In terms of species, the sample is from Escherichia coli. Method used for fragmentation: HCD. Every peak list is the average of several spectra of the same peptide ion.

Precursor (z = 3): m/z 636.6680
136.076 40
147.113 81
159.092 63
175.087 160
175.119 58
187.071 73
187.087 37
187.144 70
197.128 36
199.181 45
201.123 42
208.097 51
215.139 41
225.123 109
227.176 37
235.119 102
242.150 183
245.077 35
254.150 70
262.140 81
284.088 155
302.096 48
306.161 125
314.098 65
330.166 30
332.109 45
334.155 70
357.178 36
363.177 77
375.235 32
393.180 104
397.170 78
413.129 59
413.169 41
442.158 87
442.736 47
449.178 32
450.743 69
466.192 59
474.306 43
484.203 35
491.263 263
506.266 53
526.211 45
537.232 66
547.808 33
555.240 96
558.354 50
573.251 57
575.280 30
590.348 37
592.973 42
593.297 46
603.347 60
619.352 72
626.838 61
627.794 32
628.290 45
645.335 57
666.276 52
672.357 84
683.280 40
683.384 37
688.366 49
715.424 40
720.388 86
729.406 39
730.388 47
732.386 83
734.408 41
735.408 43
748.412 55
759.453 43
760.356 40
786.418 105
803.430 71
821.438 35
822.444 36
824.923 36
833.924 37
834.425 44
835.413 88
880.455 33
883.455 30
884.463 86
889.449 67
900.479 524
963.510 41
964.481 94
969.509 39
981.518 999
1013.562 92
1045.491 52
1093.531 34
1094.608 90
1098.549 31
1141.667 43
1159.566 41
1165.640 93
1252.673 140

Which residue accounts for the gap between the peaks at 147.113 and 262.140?
gap=115.027; residue=aspartate (D); residue mass=115.027

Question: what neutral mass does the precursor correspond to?
Using (m/z − 1.00728) × 3, the mass is 1906.982 Da.

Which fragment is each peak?
147.113 (y1), 262.140 (y2), 393.180 (y3), 506.266 (y4), 619.352 (y5), 884.463 (y7), 442.736 (y7^2), 981.518 (y8), 491.263 (y8^2), 1094.608 (y9), 547.808 (y9^2), 1165.640 (y10), 1252.673 (y11), 626.838 (y11^2), 683.384 (y12^2), 833.924 (y15^2), 242.150 (b2), 357.178 (b3), 645.335 (b12^2), 729.406 (y6-H2O), 730.388 (y6-NH3), 963.510 (y8-H2O), 964.481 (y8-NH3), 824.923 (y15-H2O^2), 889.449 (y16-NH3^2), 225.123 (b2-NH3), 397.170 (b4-NH3), 526.211 (b5-NH3), 187.071 (internal GE), 199.181 (internal LI-CO), 201.123 (internal LS), 227.176 (internal LI), 235.119 (internal PH), 284.088 (internal S(fo)GE-H2O), 302.096 (internal S(fo)GE), 330.166 (internal ELS), 363.177 (internal PHQ), 720.388 (internal PHQLIM), 834.425 (y15^2 iso1)

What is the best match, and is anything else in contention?
IQS(fo)GELSAIPHQLIMDK
Confidence: very strong, 99%